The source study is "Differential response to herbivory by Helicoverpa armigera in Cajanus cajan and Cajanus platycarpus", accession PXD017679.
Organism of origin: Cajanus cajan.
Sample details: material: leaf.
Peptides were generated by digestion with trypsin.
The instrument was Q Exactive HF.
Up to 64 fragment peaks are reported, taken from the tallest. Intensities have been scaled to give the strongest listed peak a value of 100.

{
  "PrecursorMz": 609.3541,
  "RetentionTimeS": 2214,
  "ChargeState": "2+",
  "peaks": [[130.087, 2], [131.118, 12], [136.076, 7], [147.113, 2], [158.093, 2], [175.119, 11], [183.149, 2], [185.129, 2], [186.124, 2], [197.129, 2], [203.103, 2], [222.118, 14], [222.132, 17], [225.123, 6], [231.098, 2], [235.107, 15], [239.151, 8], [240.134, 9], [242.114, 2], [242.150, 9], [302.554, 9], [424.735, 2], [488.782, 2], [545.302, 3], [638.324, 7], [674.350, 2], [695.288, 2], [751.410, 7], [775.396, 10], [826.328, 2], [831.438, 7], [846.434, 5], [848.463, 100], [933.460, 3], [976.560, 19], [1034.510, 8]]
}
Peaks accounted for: 136.08 imm(Y), 158.09 y1-NH3, 175.12 y1, 225.12 b2-NH3, 242.15 b2, 424.74 y7(2+), 488.78 y8(2+), 638.32 y5, 674.35 int. PLYNSV, 751.41 y6, 831.44 y7-NH3, 848.46 y7, 976.56 y8
Suggested sequence: LQKPLYNSVR, near certain
Precursor mass error: +0.7 ppm
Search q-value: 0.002
Source protein: Methionine aminopeptidase 2 (KK1_034029, A0A151RPI8)
Protein's organism: Cajanus cajan
Residues whose order the peaks leave open: L1-Q2, Y6-V9